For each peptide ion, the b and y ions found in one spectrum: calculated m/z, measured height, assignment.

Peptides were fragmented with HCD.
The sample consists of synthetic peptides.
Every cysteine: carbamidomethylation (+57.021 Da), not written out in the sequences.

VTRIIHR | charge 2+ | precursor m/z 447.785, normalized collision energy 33
    175.1190 -> 100 <y1>
    201.1234 -> 11 <b2>
    312.1779 -> 8 <y2>
    357.2245 -> 10 <b3>
    360.7294 -> 6 <b6 2+>
    398.2510 -> 6 <y6 2+>
    425.2619 -> 12 <y3>
    470.3085 -> 8 <b4>
    538.3460 -> 18 <y4>
    583.3926 -> 14 <b5>
    720.4515 -> 34 <b6>

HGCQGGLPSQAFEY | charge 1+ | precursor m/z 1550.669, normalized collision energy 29
    195.0876 -> 1 <b2>
    355.1183 -> 3 <b3>
    483.1769 -> 9 <b4>
    540.1984 -> 7 <b5>
    597.2198 -> 14 <b6>
    710.3039 -> 100 <b7>
    807.3566 -> 4 <b8>
    841.3727 -> 31 <y7>
    894.3887 -> 8 <b9>
    954.4567 -> 4 <y8>
    1011.4782 -> 1 <y9>
    1022.4473 -> 16 <b10>
    1068.4996 -> 3 <y10>
    1093.4844 -> 20 <b11>
    1196.5582 -> 2 <y11>
    1240.5527 -> 13 <b12>
    1356.5889 -> 2 <y12>
    1369.5953 -> 17 <b13>
    1413.6104 -> 4 <y13>

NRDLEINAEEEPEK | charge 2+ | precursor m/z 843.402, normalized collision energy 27
    147.1128 -> 11 <y1>
    271.1513 -> 3 <b2>
    276.1554 -> 6 <y2>
    373.2082 -> 100 <y3>
    386.1783 -> 7 <b3>
    499.2623 -> 2 <b4>
    502.2508 -> 25 <y4>
    592.7808 -> 3 <b10 2+>
    628.3049 -> 13 <b5>
    631.2933 -> 16 <y5>
    741.3890 -> 15 <b6>
    760.3359 -> 6 <y6>
    831.3730 -> 6 <y7>
    855.4319 -> 7 <b7>
    926.4690 -> 7 <b8>
    945.4160 -> 9 <y8>
    1055.5116 -> 21 <b9>
    1058.5000 -> 10 <y9>
    1184.5542 -> 33 <b10>
    1300.6267 -> 3 <y11>
    1313.5968 -> 82 <b11>
    1539.6921 -> 3 <b13>

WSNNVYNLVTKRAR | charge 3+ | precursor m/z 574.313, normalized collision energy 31
    175.1190 -> 9 <y1>
    201.6322 -> 5 <y3 2+>
    246.1561 -> 2 <y2>
    274.1186 -> 9 <b2>
    316.2036 -> 2 <y5 2+>
    365.7378 -> 2 <y6 2+>
    388.1616 -> 1 <b3>
    422.2798 -> 4 <y7 2+>
    479.3012 -> 13 <y8 2+>
    502.2045 -> 1 <b4>
    560.8329 -> 96 <y9 2+>
    601.2729 -> 2 <b5>
    610.3671 -> 28 <y10 2+>
    631.3998 -> 2 <y5>
    667.3886 -> 32 <y11 2+>
    724.4100 -> 70 <y12 2+>
    767.9261 -> 100 <y13 2+>
    773.9099 -> 6 <b13 2+>

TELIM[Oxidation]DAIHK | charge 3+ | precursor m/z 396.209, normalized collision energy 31
    147.1128 -> 46 <y1>
    231.0975 -> 65 <b2>
    284.1717 -> 78 <y2>
    292.1635 -> 5 <y5 2+>
    344.1816 -> 33 <b3>
    365.6812 -> 19 <y6 2+>
    397.2558 -> 18 <y3>
    422.2233 -> 32 <y7 2+>
    457.2657 -> 7 <b4>
    468.2929 -> 27 <y4>
    478.7653 -> 5 <y8 2+>
    583.3198 -> 51 <y5>
    730.3552 -> 100 <y6>
    843.4393 -> 8 <y7>

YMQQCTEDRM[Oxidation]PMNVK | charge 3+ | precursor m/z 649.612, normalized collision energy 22
    147.1128 -> 3 <y1>
    295.1111 -> 17 <b2>
    423.1697 -> 5 <b3>
    446.2306 -> 1 <y7 2+>
    503.7440 -> 3 <y8 2+>
    551.2283 -> 2 <b4>
    568.2654 -> 3 <y9 2+>
    606.7422 -> 2 <b9 2+>
    618.7892 -> 10 <y10 2+>
    698.8045 -> 17 <y11 2+>
    711.2589 -> 1 <b5>
    762.8338 -> 35 <y12 2+>
    826.8631 -> 100 <y13 2+>
    851.3281 -> 2 <b13 2+>
    892.3834 -> 16 <y14 2+>
    1056.3761 -> 1 <b8>